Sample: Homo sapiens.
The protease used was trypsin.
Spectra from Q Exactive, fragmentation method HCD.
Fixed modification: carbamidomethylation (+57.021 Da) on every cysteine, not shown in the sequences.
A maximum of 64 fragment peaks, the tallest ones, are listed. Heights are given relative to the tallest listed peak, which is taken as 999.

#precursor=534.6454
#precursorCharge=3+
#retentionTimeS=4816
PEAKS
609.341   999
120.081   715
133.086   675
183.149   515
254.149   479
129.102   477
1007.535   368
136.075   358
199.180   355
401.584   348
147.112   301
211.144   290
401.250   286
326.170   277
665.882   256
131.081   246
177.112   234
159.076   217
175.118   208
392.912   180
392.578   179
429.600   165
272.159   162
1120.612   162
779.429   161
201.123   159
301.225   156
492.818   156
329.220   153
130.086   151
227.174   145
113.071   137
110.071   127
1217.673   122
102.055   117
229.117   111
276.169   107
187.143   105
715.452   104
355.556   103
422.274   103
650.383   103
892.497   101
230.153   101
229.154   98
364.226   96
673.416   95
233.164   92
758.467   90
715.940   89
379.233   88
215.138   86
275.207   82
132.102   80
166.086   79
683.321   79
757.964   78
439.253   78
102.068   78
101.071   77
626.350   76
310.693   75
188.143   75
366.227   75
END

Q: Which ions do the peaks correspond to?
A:
imm(E): 102.055
imm(F): 120.081
y1-H2O: 129.102
y1-NH3: 130.086
a2: 131.081
y1: 147.112
b2: 159.076
b3-H2O: 254.149
b3: 272.159
y2: 275.207
int. PLD: 326.170
y3: 422.274
int. LPLD: 439.253
y10^2+: 609.341
y5: 650.383
y11^2+: 665.882
int. PLDLED: 683.321
y6: 779.429
y8: 1007.535
y9: 1120.612
y10: 1217.673

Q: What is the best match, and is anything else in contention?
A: GTILPLDLEDIFKK, 99%

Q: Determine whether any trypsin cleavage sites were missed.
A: Missed cleavage count: 1; located after K13.

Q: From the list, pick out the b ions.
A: b2 and b3.